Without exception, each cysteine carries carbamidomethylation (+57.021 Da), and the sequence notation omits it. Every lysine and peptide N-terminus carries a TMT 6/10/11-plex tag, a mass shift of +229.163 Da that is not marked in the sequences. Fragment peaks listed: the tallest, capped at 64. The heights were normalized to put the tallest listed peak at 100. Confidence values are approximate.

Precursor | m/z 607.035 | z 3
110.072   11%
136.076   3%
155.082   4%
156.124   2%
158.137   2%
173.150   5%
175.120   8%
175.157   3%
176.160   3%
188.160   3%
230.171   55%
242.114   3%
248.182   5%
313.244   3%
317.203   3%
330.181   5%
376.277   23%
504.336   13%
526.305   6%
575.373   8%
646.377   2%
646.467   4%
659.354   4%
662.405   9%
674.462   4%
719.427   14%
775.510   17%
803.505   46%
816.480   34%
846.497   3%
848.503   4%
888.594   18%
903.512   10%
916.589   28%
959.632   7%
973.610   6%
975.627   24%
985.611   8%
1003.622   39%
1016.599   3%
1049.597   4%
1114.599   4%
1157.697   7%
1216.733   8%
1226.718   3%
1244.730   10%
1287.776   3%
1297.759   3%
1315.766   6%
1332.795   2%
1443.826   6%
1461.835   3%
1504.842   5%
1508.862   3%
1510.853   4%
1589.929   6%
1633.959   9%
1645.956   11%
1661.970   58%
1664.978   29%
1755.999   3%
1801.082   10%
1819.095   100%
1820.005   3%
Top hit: SKELSPGSAQK
Probability correct: 0.99
Runners-up: n/a
Molecular formula: C71[13C]12H142N17[15N]3O24
Monoisotopic mass: 1818.0819 Da
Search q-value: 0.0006
Species: Homo sapiens
Order taken from the database: none
Ion assignments: precursor at 1819.095, intact tag at 230.171, b3 at 803.505, b5 at 1003.622, y6 at 816.480, b4 at 916.589, a5 at 975.627, y1 at 376.277, a4 at 888.594, a3 at 775.510, y5 at 719.427, y2 at 504.336, b8 at 1244.730, y7 at 903.512, y4 at 662.405, y3 at 575.373, b5-H2O at 985.611, a8 at 1216.733, b7 at 1157.697, b10 at 1443.826, b9 at 1315.766, a2 at 646.467, b2 at 674.462, b1 at 317.203, b9-H2O at 1297.759, internal SPG at 242.114, a9 at 1287.776, y8 at 1016.599, b8-H2O at 1226.718

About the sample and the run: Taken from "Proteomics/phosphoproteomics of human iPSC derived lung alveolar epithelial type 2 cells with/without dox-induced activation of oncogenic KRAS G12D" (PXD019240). Sample: Homo sapiens. Sample conditions: strain: iPSC line with NKX2-1 GFP and SFTPC tdTomato reporters; material: iPSC-derived alveolar epithelial type 2 cells; genotype: doxycycline-inducible KRAS G12D in AAVS1; extract: whole proteome; tmt mix: doxycycline vs vehicle. The protein sample was treated with trypsin for digestion. Spectrometer: Q Exactive HF-X. The peak lists were processed by MaxQuant, which moves fragments of known charge to their 1+ m/z.